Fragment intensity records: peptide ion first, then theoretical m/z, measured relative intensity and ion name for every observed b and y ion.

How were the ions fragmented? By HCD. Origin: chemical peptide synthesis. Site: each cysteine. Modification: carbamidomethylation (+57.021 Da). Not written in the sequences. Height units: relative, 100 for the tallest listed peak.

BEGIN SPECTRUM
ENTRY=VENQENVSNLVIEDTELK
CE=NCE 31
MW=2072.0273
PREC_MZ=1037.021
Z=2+
1) 147.11 ... 11 = y1
2) 229.12 ... 24 = b2
3) 260.20 ... 20 = y2
4) 343.16 ... 17 = b3
5) 389.24 ... 8 = y3
6) 471.22 ... 20 = b4
7) 490.29 ... 31 = y4
8) 600.26 ... 16 = b5
9) 605.31 ... 35 = y5
10) 714.31 ... 12 = b6
11) 734.36 ... 54 = y6
12) 813.37 ... 14 = b7
13) 847.44 ... 76 = y7
14) 900.41 ... 2 = b8
15) 946.51 ... 49 = y8
16) 1014.45 ... 3 = b9
17) 1059.59 ... 19 = y9
18) 1127.53 ... 6 = b10
19) 1173.64 ... 22 = y10
20) 1226.60 ... 2 = b11
21) 1260.67 ... 100 = y11
22) 1359.74 ... 23 = y12
23) 1473.78 ... 31 = y13
24) 1602.82 ... 21 = y14
25) 1730.88 ... 2 = y15
END SPECTRUM

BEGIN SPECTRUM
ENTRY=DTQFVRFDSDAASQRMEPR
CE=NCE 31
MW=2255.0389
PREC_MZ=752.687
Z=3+
1) 175.12 ... 8 = y1
2) 217.08 ... 2 = b2
3) 272.17 ... 100 = y2
4) 344.68 ... 1 = y5++
5) 345.14 ... 3 = b3
6) 401.21 ... 1 = y3
7) 408.71 ... 1 = y6++
8) 452.23 ... 1 = y7++
9) 487.75 ... 1 = y8++
10) 492.21 ... 2 = b4
11) 505.24 ... 1 = b8++
12) 523.26 ... 41 = y9++
13) 532.25 ... 3 = y4
14) 548.76 ... 1 = b9++
15) 580.78 ... 1 = y10++
16) 591.28 ... 1 = b5
17) 606.27 ... 1 = b10++
18) 624.29 ... 13 = y11++
19) 641.79 ... 1 = b11++
20) 677.31 ... 1 = b12++
21) 681.81 ... 2 = y12++
22) 755.34 ... 4 = y13++
23) 862.90 ... 2 = b15++
24) 894.45 ... 1 = b7
25) 928.42 ... 2 = b16++
26) 992.94 ... 37 = b17++
27) 1009.47 ... 5 = b8
28) 1041.47 ... 1 = b18++
29) 1096.51 ... 1 = b9
30) 1211.53 ... 11 = b10
31) 1282.57 ... 1 = b11
32) 1353.61 ... 1 = b12
END SPECTRUM

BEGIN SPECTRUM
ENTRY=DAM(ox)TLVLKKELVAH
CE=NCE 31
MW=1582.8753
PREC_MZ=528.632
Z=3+
1) 156.08 ... 95 = y1
2) 187.07 ... 40 = b2
3) 227.11 ... 32 = y2
4) 326.18 ... 10 = y3
5) 334.11 ... 23 = b3
6) 348.71 ... 11 = y6++
7) 412.75 ... 14 = y7++
8) 435.15 ... 7 = b4
9) 439.27 ... 14 = y4
10) 469.30 ... 30 = y8++
11) 518.83 ... 41 = y9++
12) 548.24 ... 5 = b5
13) 568.31 ... 16 = y5
14) 573.32 ... 2 = b10++
15) 575.37 ... 39 = y10++
16) 625.90 ... 100 = y11++
17) 647.31 ... 4 = b6
18) 696.40 ... 21 = y6
19) 699.41 ... 70 = y12++
20) 734.93 ... 1 = y13++
21) 760.39 ... 3 = b7
22) 824.50 ... 11 = y7
23) 937.58 ... 11 = y8
24) 1036.65 ... 6 = y9
END SPECTRUM

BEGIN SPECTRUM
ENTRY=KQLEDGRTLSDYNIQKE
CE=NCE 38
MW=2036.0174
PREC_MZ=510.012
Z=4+
1) 148.06 ... 100 = y1
2) 257.16 ... 9 = b2
3) 276.16 ... 34 = y2
4) 370.24 ... 7 = b3
5) 404.21 ... 13 = y3
6) 456.24 ... 4 = y11+++
7) 464.75 ... 8 = b8++
8) 499.29 ... 5 = b4
9) 517.30 ... 9 = y4
10) 521.29 ... 11 = b9++
11) 564.80 ... 4 = b10++
12) 614.31 ... 13 = b5
13) 622.32 ... 56 = b11++
14) 631.34 ... 12 = y5
15) 703.85 ... 4 = b12++
16) 760.87 ... 7 = b13++
END SPECTRUM